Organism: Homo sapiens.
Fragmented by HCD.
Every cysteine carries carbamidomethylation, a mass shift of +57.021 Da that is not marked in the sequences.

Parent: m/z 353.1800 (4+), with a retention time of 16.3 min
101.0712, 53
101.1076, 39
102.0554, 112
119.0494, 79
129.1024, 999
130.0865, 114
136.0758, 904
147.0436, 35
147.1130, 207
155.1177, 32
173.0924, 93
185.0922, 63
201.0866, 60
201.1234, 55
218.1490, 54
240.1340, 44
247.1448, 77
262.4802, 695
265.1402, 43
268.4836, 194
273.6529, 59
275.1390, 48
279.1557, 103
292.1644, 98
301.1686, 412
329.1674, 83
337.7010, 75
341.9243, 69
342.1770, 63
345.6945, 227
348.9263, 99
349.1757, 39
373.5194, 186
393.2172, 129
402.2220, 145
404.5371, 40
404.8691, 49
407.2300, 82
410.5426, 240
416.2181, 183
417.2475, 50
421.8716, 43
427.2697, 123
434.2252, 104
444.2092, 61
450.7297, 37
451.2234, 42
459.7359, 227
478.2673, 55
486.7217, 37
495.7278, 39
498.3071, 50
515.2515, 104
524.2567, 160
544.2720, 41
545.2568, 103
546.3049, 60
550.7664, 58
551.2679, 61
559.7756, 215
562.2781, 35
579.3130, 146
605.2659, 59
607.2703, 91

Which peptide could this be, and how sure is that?
YKAEDEKQRDK (highly likely)

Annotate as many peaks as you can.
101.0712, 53 immonium Q
101.1076, 39 immonium K
102.0554, 112 immonium E
119.0494, 79 unknown
129.1024, 999 y1-H2O
130.0865, 114 y1-NH3
136.0758, 904 immonium Y
147.0436, 35 unknown
147.1130, 207 y1
155.1177, 32 unknown
173.0924, 93 internal AE-CO
185.0922, 63 unknown
201.0866, 60 internal AE
201.1234, 55 unknown
218.1490, 54 unknown
240.1340, 44 unknown
247.1448, 77 unknown
262.4802, 695 unknown
265.1402, 43 y4-NH3++
268.4836, 194 y6+++
273.6529, 59 y4++
275.1390, 48 b2-NH3
279.1557, 103 unknown
292.1644, 98 b2
301.1686, 412 unknown
329.1674, 83 unknown
337.7010, 75 y5++
341.9243, 69 unknown
342.1770, 63 unknown
345.6945, 227 unknown
348.9263, 99 prec-NH3++++
349.1757, 39 prec-NH3++++ 13C
373.5194, 186 y9+++
393.2172, 129 y6-H2O++
402.2220, 145 y6++
404.5371, 40 unknown
404.8691, 49 unknown
407.2300, 82 unknown
410.5426, 240 unknown
416.2181, 183 y10+++
417.2475, 50 unknown
421.8716, 43 b10+++
427.2697, 123 unknown
434.2252, 104 unknown
444.2092, 61 internal KAED
450.7297, 37 y7-H2O++
451.2234, 42 y7-NH3++
459.7359, 227 y7++
478.2673, 55 unknown
486.7217, 37 unknown
495.7278, 39 unknown
498.3071, 50 unknown
515.2515, 104 y8-H2O++
524.2567, 160 y8++
544.2720, 41 unknown
545.2568, 103 unknown
546.3049, 60 y4
550.7664, 58 y9-H2O++
551.2679, 61 y9-NH3++
559.7756, 215 y9++
562.2781, 35 unknown
579.3130, 146 unknown
605.2659, 59 unknown
607.2703, 91 b5